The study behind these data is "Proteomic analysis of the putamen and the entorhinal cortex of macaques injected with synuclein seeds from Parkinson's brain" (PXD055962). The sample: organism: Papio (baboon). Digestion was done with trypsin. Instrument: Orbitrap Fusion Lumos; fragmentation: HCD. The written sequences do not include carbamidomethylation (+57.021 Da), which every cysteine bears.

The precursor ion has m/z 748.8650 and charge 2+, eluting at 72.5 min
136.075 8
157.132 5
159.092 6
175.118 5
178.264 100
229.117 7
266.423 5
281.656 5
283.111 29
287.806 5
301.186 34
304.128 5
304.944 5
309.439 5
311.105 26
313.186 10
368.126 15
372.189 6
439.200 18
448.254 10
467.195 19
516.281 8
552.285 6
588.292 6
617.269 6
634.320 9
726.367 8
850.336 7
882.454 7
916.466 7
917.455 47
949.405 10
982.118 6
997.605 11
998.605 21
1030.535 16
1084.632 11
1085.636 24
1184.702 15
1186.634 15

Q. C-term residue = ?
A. K = lysine.

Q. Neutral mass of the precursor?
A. 1495.715 Da [(m/z − 1.00728) × 2].

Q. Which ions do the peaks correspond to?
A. y3 301.186 | y4 448.254 | y6 634.320 | y8 917.455 | y9 1030.535 | b2 311.105 | b3 368.126 | b4 467.195 | b3-CH4SO 304.128 | b5-CH4SO 516.281 | a2 283.111 | a4 439.200 | PWN(+0.98)AF internal 617.269 | immonium Y 136.075 | immonium W 159.092

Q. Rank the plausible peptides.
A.
  M(+15.99)YGVLPWN(+0.98)AFPGK - probable

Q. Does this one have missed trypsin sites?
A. Zero.